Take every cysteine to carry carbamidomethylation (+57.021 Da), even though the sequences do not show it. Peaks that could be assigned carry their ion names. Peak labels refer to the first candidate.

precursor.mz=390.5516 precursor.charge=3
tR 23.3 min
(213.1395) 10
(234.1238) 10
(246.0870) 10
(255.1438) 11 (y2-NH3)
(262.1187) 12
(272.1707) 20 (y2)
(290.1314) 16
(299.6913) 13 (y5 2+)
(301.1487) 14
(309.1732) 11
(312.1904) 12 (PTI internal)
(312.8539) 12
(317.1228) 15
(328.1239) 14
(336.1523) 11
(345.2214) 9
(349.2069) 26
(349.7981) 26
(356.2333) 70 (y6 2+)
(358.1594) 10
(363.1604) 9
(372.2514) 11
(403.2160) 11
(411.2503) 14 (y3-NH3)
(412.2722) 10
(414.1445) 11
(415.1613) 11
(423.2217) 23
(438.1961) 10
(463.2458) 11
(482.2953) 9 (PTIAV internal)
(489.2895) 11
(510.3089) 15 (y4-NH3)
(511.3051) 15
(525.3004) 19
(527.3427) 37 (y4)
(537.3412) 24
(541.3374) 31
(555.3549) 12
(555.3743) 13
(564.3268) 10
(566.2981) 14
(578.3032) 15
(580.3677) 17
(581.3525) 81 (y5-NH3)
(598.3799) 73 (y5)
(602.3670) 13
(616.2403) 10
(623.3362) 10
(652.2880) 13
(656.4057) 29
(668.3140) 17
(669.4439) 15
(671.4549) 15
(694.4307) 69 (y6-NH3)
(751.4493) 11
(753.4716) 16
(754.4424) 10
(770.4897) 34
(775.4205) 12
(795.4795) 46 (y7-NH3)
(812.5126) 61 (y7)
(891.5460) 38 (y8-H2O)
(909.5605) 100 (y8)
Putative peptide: MEPTIAVRPR (prob. 0.99)
Mods: none | Elemental formula: C50H88N16O14S | Calculated mass: 1168.6387 Da | Explained intensity: 49% | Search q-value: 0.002 | From protein: HesB protein family (CCNA_01934, A0A0H3C942) | Location: 4-13 | Taxon: Caulobacter vibrioides

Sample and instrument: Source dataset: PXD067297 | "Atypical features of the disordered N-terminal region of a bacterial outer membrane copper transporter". The sample material stems from Caulobacter vibrioides NA1000. Conditions of this sample: strain: NA1000; medium: PYE. The proteins underwent trypsin digestion. The measurements were made on timsTOF Pro.